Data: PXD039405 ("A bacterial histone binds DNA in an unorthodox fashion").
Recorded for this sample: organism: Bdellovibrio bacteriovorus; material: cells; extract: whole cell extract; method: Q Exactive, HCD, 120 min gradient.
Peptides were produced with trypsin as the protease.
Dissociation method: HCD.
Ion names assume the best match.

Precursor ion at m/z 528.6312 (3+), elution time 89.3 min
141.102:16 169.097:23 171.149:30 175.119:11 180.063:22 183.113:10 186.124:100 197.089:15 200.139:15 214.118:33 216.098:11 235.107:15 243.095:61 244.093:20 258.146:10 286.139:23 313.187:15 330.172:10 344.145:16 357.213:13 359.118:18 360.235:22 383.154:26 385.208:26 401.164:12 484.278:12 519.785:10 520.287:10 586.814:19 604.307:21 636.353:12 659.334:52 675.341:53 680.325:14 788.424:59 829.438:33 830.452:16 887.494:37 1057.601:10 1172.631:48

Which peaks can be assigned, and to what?
y3 360.235
y5 604.307
y6 675.341
y7 788.424
y8 887.494
y10 1057.601
y11 1172.631
y11^2 586.814
y12^2 636.353
b2 214.118
b3 313.187
b2-17 197.089
a2 186.124
int(N(+0.98)GL) 286.139
int(VN(+0.98)GL) 385.208

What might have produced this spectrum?
NVVVN(+0.98)GLVLAEDGRK (99%)

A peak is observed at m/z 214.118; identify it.
m/z 214.118: b2, the first 2 residues (NV), charge 1+.

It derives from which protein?
Isoleucine--tRNA ligase (ileS, Q6MKX0, Bdellovibrio bacteriovorus), residues 589 to 603.

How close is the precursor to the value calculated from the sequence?
theoretical_mz=528.6299; error=+2.5 ppm.

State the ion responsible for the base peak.
m/z 186.124 is labelled a2, which refers to the first 2 residues (NV), charge 1+, minus CO.